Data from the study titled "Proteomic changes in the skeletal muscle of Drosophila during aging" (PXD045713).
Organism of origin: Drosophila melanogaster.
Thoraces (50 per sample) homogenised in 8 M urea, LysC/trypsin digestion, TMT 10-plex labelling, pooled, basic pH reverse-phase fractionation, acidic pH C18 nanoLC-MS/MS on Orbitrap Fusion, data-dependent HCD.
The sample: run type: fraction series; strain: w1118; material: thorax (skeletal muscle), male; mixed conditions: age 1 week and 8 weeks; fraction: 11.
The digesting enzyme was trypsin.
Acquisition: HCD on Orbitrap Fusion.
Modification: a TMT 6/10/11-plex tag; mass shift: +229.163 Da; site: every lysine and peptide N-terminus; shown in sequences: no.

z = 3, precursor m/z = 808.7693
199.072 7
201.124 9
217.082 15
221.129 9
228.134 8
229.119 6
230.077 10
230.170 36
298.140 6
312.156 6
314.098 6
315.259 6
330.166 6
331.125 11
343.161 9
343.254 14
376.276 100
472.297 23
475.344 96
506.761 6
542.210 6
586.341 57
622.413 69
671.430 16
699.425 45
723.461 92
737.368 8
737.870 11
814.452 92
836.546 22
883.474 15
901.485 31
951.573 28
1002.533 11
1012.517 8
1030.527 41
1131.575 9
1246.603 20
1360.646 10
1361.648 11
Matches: {"LENIDSETDNLDITFVK": "99%"}
Modified residues: only the fixed ones; Chemical formula: C101[13C]8H176N22[15N]2O37; Theoretical neutral mass: 2423.2837 Da; Error: +1.0 ppm; Share of listed intensity explained: 95%; Bonds covered: 16 of 16; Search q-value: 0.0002; Measured neutral mass: 2423.286 Da; Residues the ladder does not order: none
Peak identities:
- 199.072: internal-SE-H2O
- 201.124: internal-ID-CO
- 217.082: internal-SE
- 228.134: internal-NI
- 229.119: internal-ID
- 230.077: internal-DN
- 230.170: whole tag
- 312.156: internal-DIT-H2O
- 315.259: a1
- 330.166: internal-DIT
- 331.125: internal-TDN
- 343.161: internal-NID
- 343.254: b1
- 376.276: y1
- 472.297: b2
- 475.344: y2
- 586.341: b3
- 622.413: y3
- 671.430: a4
- 699.425: b4
- 723.461: y4
- 814.452: b5
- 836.546: y5
- 883.474: b6-H2O
- 901.485: b6
- 951.573: y6
- 1002.533: a7
- 1012.517: b7-H2O
- 1030.527: b7
- 1131.575: b8
- 1246.603: b9
- 1360.646: b10
- 1361.648: b10 iso1